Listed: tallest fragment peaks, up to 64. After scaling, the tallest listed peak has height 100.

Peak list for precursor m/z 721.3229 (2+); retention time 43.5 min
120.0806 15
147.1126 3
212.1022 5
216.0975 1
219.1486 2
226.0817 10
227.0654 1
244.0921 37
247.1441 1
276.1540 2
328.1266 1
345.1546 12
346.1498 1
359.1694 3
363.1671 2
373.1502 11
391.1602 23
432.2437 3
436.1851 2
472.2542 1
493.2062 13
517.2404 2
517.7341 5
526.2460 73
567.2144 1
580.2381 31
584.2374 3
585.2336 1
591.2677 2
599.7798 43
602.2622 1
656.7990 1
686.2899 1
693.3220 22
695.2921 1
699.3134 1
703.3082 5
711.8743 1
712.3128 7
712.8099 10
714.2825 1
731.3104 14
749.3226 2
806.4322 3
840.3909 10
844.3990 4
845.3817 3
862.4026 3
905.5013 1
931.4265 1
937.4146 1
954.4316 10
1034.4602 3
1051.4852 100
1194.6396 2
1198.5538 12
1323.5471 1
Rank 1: ENFPNFLSGC(+57.02)EK
Estimated probability: 0.99
Modifications: carbamidomethylation on C10 | Chemical formula: C63H92N16O21S | Theoretical neutral mass: 1440.6344 Da | Precursor error: -2.2 ppm | Observed mass: 1440.631 Da | Order taken from the database: none
Peaks accounted for:
m/z 120.08: immonium F
m/z 147.11: y1
m/z 212.10: int(PN)
m/z 216.10: a2
m/z 226.08: b2-H2O
m/z 227.07: b2-NH3
m/z 244.09: b2
m/z 276.15: y2
m/z 359.17: int(NFP)
m/z 363.17: a3
m/z 373.15: b3-H2O
m/z 391.16: b3
m/z 436.19: y3
m/z 472.25: int(PNFL)
m/z 493.21: y4
m/z 517.24: y9-H2O^2
m/z 517.73: y9-NH3^2
m/z 526.25: y9^2
m/z 580.24: y5
m/z 585.23: b5-NH3
m/z 591.27: y10-NH3^2
m/z 599.78: y10^2
m/z 656.80: y11^2
m/z 693.32: y6
m/z 712.31: prec-H2O^2
m/z 712.81: prec-NH3^2
m/z 731.31: b6-H2O
m/z 749.32: b6
m/z 840.39: y7
m/z 844.40: b7-H2O
m/z 845.38: b7-NH3
m/z 862.40: b7
m/z 931.43: b8-H2O
m/z 937.41: y8-NH3
m/z 954.43: y8
m/z 1034.46: y9-NH3
m/z 1051.49: y9
m/z 1198.55: y10

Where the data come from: Sample conditions: run type: standard. Fragmentation: HCD. The sample consists of synthetic peptides.